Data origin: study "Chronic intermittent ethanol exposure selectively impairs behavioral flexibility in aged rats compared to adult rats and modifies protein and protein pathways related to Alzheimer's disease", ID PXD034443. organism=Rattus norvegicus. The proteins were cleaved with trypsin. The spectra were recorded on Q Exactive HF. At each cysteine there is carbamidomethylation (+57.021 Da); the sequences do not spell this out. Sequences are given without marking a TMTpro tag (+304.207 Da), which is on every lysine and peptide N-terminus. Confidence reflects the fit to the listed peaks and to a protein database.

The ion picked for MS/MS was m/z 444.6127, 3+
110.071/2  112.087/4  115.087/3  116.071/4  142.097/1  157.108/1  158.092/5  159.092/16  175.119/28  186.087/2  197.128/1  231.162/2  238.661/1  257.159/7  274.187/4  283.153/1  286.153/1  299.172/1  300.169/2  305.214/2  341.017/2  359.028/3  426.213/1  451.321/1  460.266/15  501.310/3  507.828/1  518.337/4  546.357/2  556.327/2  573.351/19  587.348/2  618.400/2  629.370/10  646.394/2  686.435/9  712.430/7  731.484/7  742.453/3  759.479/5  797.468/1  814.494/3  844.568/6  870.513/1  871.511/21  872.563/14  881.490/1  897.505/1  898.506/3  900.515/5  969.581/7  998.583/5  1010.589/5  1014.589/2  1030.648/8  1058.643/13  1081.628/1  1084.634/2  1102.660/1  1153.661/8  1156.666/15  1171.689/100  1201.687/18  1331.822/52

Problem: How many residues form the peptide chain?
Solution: 8 amino acid residues.

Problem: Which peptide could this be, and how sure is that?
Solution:
- RGQILWVR: 99%

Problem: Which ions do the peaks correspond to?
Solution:
112.087,imm. R-NH3
157.108,y1-H2O
158.092,y1-NH3
159.092,imm. W
175.119,y1
231.162,b1 2+
257.159,y2-NH3
274.187,y2
299.172,int GQI
305.214,intact tag
460.266,y3
501.310,b2-NH3
518.337,b2
556.327,y4-NH3
573.351,y4
618.400,a3
629.370,b3-NH3
646.394,b3
686.435,y5
731.484,a4
742.453,b4-NH3
759.479,b4
797.468,y6-NH3
814.494,y6
844.568,a5
871.511,y7
872.563,b5
1030.648,a6
1058.643,b6
1331.822,precursor

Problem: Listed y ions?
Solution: y1, y2, y3, y4, y5, y6 and y7.

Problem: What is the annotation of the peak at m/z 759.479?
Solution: m/z 759.479 is assigned as b4, that is, the first 4 residues (RGQI), charge 1+.

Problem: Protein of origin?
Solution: Plasma membrane calcium-transporting ATPase 4 (Atp2b4, Q64542), residues 1088 to 1095.

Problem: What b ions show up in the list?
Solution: b1, b2, b3, b4, b5 and b6.